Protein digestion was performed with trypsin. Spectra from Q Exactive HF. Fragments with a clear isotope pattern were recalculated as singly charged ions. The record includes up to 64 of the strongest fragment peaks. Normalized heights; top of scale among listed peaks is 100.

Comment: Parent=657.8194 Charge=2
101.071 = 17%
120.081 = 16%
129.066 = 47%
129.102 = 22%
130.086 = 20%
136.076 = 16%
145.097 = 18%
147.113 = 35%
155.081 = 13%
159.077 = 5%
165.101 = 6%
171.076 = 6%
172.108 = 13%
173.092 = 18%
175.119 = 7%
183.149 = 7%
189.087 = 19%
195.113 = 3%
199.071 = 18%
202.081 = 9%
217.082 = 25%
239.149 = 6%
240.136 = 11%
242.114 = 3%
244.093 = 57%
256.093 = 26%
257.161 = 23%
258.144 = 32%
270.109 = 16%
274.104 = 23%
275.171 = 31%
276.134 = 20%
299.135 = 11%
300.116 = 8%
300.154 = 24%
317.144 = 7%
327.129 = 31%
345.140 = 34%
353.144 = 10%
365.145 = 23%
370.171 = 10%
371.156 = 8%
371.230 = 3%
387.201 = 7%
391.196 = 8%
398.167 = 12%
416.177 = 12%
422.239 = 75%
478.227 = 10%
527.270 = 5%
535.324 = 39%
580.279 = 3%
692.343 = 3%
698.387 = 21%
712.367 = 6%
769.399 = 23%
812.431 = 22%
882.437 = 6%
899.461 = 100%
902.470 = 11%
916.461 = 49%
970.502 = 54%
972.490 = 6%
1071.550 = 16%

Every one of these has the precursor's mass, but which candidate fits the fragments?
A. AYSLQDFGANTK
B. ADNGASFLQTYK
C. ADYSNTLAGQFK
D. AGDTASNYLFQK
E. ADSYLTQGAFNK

The answer is D, AGDTASNYLFQK. b and y ion matches: 1 for A, 1 for B, 2 for C, 13 for D and 2 for E.

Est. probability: 0.99
Assignments:
101.071: a2
120.081: imm. F
129.066: b2
129.102: y1-H2O
130.086: y1-NH3
136.076: imm. Y
145.097: int(TA-CO)
147.113: y1
155.081: int(TA-H2O)
159.077: int(AS)
173.092: int(TA)
189.087: int(DT-CO)
199.071: int(DT-H2O)
202.081: int(SN)
217.082: int(DT)
244.093: b3
256.093: int(GDT-H2O)
257.161: y2-H2O
258.144: y2-NH3
274.104: int(GDT)
275.171: y2
276.134: int(FQ)
317.144: a4
327.129: b4-H2O
345.140: b4
365.145: int(SNY)
391.196: int(NYL)
398.167: b5-H2O
416.177: b5
422.239: y3
478.227: int(SNYL)
527.270: y9-H2O^2
535.324: y4
698.387: y5
812.431: y6
882.437: y7-NH3
899.461: y7
970.502: y8
1071.550: y9